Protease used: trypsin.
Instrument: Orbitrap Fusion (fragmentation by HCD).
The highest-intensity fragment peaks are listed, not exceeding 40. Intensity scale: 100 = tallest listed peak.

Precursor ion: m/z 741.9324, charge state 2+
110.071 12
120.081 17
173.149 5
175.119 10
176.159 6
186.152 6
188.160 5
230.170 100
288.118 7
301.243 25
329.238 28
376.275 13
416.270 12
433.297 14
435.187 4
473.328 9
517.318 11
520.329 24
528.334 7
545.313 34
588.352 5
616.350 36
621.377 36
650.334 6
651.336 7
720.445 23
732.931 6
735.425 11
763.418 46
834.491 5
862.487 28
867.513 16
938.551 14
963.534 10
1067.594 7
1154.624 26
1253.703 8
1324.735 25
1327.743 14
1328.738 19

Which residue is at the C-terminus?
Lysine, written K.

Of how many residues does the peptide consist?
Residues: 10.

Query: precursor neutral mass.
1481.850 Da; that is (m/z − 1.00728) times 2.

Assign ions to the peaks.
{"y1 +K(+229.16)": 376.275, "y2 +G": 433.297, "y3 +S": 520.329, "y4 +T": 621.377, "y5 +V": 720.445, "y6 +F": 867.513, "y7 +A": 938.551, "y8 +E": 1067.594, "y9 +S": 1154.624, "b1 +(+229.16)-V": 329.238, "b2 +S": 416.270, "b3 +E": 545.313, "b4 +A": 616.350, "b5 +F": 763.418, "b6 +V": 862.487, "b7 +T": 963.534, "a1": 301.243, "a3": 517.318, "a4": 588.352, "a5": 735.425, "a6": 834.491, "precursor-H2O^2": 732.931, "int SEA": 288.118, "int SEAF": 435.187, "immonium F": 120.081, "whole tag": 230.170}

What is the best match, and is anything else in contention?
(+229.16)-VSEAFVTSGK(+229.16), probability 0.99

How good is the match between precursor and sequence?
The mass error is +0.5 ppm, as the calculated m/z is 741.9320.

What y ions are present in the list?
y1, y2, y3, y4, y5, y6, y7, y8 and y9.